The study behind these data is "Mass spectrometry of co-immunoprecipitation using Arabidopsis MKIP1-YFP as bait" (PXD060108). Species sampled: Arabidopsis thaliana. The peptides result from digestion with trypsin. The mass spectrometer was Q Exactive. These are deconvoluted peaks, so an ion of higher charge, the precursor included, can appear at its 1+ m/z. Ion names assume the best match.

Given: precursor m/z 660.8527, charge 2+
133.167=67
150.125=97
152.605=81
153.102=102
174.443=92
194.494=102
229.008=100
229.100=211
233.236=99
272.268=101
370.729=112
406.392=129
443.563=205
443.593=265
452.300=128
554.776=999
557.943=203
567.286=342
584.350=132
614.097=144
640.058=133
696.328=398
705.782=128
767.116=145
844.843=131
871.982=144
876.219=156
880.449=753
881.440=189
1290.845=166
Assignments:
567.286	y5
696.328	y6
880.449	y8
554.776	y10++
229.100	PM internal
Putative peptide: LVPMALESSAFR
Probability: 90%
Close rivals: none found
Modifications: none
Chemical formula: C59H97N15O17S
Explained intensity: 45%
Bonds covered: 4 of 11
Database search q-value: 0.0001
Residues the ladder does not order: L1-V2, P3-M4, A5-L6, S8-R12